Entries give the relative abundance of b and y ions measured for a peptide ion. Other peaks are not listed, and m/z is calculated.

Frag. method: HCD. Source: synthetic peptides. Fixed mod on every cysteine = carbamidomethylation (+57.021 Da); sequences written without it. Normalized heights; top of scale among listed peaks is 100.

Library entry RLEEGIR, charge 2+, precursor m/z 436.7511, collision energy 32
175.119 93 y1
270.192 7 b2
345.224 45 y3
399.235 24 b3
474.267 33 y4
528.278 37 b4
585.299 100 b5
603.310 48 y5
698.383 46 b6
716.394 66 y6

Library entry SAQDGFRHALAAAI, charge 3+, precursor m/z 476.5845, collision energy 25
132.102 30 y1
159.076 2 b2
203.139 8 y2
402.162 1 b4
450.210 3 b8²⁺
485.728 15 b9²⁺
542.270 20 b10²⁺
577.789 56 b11²⁺
613.307 100 b12²⁺
635.339 6 y12²⁺
648.826 53 b13²⁺

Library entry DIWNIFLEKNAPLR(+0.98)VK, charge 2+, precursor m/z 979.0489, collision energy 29
147.113 13 y1
229.118 13 b2
246.181 46 y2
403.266 14 y3
415.198 38 b3
529.241 100 b4
613.403 41 y5
642.325 66 b5
658.390 9 y11²⁺
684.440 13 y6
714.932 4 y12²⁺
771.954 8 y13²⁺
789.393 24 b6
798.483 25 y7
864.993 21 y14²⁺
902.477 13 b7
921.535 3 y15²⁺
926.578 26 y8
1031.520 13 b8
1055.621 26 y9
1168.705 24 y10
1315.773 41 y11
1344.695 32 b11
1428.857 6 y12

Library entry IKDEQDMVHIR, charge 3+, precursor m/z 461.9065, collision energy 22
213.135 8 y3²⁺
242.186 8 b2
288.203 4 y2
328.189 8 y5²⁺
425.262 24 y3
449.732 4 y7²⁺
524.330 12 y4
571.767 100 y9²⁺
635.814 40 y10²⁺
729.341 8 b6
770.398 4 y6
860.382 4 b7

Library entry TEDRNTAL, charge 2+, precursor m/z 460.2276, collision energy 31
132.102 66 y1
203.139 26 y2
231.098 31 b2
359.162 37 b6²⁺
616.269 53 b5
689.358 100 y6
717.316 82 b6
788.353 82 b7
818.400 33 y7

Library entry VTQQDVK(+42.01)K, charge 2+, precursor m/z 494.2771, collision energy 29
147.113 77 y1
201.123 34 b2
317.218 100 y2
329.182 7 b3
394.219 7 y6²⁺
416.287 7 y3
444.743 30 y7²⁺
531.314 26 y4
659.372 52 y5
787.431 35 y6
888.479 29 y7